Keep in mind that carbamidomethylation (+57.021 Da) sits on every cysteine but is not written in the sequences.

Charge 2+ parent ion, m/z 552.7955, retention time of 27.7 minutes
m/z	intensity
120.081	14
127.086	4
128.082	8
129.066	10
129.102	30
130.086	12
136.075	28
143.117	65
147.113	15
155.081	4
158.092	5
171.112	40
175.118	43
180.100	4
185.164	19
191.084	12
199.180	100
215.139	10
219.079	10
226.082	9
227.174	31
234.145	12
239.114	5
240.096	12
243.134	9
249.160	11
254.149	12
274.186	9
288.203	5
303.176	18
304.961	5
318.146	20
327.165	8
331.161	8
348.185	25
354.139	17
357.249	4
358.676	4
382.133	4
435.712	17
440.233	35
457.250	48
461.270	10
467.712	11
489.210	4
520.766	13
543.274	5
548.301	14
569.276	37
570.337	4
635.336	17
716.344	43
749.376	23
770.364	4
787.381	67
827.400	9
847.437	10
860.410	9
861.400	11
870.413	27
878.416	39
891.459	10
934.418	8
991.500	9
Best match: LLENSSLNSK
Conf.: near certain
Chemical formula: C46H81N13O18 | Theoretical neutral mass: 1103.5823 Da | Protein match: Ubiquitin carboxyl-terminal hydrolase 3 (Usp3, Q91W36) | Precursor neutral mass: 1103.576 Da
Fragment ions: 129.102 y1-H2O; 130.086 y1-NH3; 147.113 y1; 199.180 a2; 227.174 b2; 234.145 y2; 331.161 y3-NH3; 348.185 y3; 461.270 y4; 548.301 y5; 635.336 y6; 749.376 y7; 860.410 y8-H2O; 878.416 y8; 991.500 y9
Likely co-fragmented peptide: GLM(ox)AFEHQR, 2+, precursor 552.76. Ions: 171.112 b2; 175.118 y1; 303.176 y2; 318.146 b3; 440.233 y3; 569.276 y4; 716.344 y5; 787.381 y6; 934.418 y7

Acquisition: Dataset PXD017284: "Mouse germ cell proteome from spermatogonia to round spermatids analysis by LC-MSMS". Material from Mus musculus was analysed. The sample: material: male germ cells; fraction: fraction 2. Proteins were digested with trypsin. MS2 spectra: HCD, acquired on Q Exactive HF.